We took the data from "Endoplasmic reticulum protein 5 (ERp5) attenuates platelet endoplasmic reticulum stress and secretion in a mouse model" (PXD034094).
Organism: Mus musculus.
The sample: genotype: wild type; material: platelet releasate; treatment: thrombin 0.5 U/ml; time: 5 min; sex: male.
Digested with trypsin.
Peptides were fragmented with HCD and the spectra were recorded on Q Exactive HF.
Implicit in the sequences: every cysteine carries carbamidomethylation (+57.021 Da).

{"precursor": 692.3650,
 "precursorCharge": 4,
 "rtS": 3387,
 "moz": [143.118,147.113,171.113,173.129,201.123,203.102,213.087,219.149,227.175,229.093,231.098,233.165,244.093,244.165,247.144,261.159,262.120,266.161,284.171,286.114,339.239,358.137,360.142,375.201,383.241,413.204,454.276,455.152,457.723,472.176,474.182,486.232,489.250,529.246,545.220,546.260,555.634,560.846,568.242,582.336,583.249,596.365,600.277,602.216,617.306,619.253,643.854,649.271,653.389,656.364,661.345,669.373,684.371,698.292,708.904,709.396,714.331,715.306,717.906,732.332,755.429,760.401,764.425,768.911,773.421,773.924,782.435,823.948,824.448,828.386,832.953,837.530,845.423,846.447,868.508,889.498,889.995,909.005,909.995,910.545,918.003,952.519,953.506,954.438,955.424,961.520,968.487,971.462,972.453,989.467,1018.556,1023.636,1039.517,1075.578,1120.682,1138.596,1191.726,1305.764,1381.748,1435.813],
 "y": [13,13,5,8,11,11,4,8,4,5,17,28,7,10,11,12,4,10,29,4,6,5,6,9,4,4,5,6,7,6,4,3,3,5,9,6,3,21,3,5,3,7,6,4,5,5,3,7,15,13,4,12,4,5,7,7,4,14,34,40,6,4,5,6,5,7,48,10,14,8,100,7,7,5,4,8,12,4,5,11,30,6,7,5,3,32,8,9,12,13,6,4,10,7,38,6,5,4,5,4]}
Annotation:
y1 +K	147.11
y2 +H	284.17
y3 +V	383.24
y4 +A	454.28
y5 +Q	582.34
y6 +S	669.37
y8 +KL	910.55
y9 +L	1023.64
y10 +P	1120.68
y10^2+	560.85
y11 +A	1191.73
y11^2+	596.37
y12 +N	1305.76
y12^2+	653.39
y13^2+ +E	717.91
y14^2+ +E	782.44
y15^2+ +T	832.95
y15^3+	555.63
y16^2+ +I	889.50
y17^2+ +G	918.00
y18^2+ +S	961.52
y20^2+ +DL	1075.58
b2 +IF	261.16
b3 +N	375.20
b4 +N	489.25
b5 +G	546.26
b6 +A	617.31
b7 +D	732.33
b8 +L	845.42
b10 +SG	989.47
y2-H2O	266.16
y13-H2O^2+	708.90
y13-NH3^2+	709.40
y14-H2O^2+	773.42
y14-NH3^2+	773.92
y15-H2O^2+	823.95
y15-NH3^2+	824.45
y17-H2O^2+	909.01
y18-H2O^2+	952.52
b5-NH3	529.25
b6-NH3	600.28
b7-H2O	714.33
b7-NH3	715.31
b8-NH3	828.39
b10-H2O	971.46
b10-NH3	972.45
a2	233.17
int. GI-CO	143.12
int. GI	171.11
int. LS-CO	173.13
int. LS	201.12
int. TE-CO	203.10
int. TE-H2O	213.09
int. NN	229.09
int. TE	231.10
int. EN	244.09
int. FN	262.12
int. NNG	286.11
int. PLK	339.24
int. NGAD	358.14
int. TEE	360.14
int. TEEN	474.18
y16^2+ isotope	890.00
Match: IFNNGADLSGITEENAPLKLSQAVHK
ID confidence: 99%
Modified residues: none; Molecular formula: C121H196N34O40; Theoretical neutral mass: 2765.4348 Da; Matched intensity: 79%; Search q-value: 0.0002; Observed mass: 2765.431 Da; Order not shown by the fragments: I1-F2, K19-L20